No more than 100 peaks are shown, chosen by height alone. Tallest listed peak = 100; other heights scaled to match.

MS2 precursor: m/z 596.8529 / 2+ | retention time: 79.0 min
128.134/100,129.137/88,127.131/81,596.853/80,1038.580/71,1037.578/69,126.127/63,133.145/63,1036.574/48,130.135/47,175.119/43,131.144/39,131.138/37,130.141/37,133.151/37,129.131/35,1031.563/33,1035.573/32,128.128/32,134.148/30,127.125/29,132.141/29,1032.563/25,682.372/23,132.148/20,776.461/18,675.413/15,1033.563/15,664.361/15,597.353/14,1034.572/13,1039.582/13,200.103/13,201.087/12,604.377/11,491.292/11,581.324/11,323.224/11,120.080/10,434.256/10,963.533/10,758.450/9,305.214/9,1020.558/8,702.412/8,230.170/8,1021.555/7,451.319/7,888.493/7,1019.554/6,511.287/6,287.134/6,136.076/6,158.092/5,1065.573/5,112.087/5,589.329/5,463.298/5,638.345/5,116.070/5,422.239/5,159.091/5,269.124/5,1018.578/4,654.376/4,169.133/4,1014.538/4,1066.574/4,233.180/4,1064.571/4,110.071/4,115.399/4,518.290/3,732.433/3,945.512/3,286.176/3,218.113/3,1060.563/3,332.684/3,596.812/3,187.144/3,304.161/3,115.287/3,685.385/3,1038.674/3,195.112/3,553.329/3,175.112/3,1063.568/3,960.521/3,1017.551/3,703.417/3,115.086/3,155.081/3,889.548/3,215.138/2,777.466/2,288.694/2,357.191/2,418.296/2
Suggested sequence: [TMTpro]-WLATIER - 0.99
Modified residues: a TMTpro tag on the N-terminus
Precursor error: -2.0 ppm
Matched intensity: 63%
Peptide ends: one end was not made by the enzyme
Residues the ladder does not order: none
Peak identities:
175.119  y1
304.161  y2
518.290  y4
589.329  y5
702.412  y6
491.292  b1
604.377  b2
675.413  b3
776.461  b4
889.548  b5
1018.578  b6
158.092  y1-NH3
287.134  y2-NH3
685.385  y6-NH3
758.450  b4-H2O
463.298  a1
596.853  parent^2+
286.176  int(LAT)
112.087  imm(R-NH3)
159.091  imm(W)
305.214  whole tag
126.127  reporter ion
127.125  reporter ion
127.131  reporter ion
128.128  reporter ion
128.134  reporter ion
129.131  reporter ion
129.137  reporter ion
130.135  reporter ion
130.141  reporter ion
131.138  reporter ion
131.144  reporter ion
132.141  reporter ion
132.148  reporter ion
133.145  reporter ion
133.151  reporter ion
134.148  reporter ion
597.353  parent^2+ iso1
703.417  y6 iso1
777.466  b4 iso1

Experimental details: The biological source of the sample is Homo sapiens. Proteins were digested with trypsin. How were the spectra acquired? On Orbitrap Exploris 480, using HCD.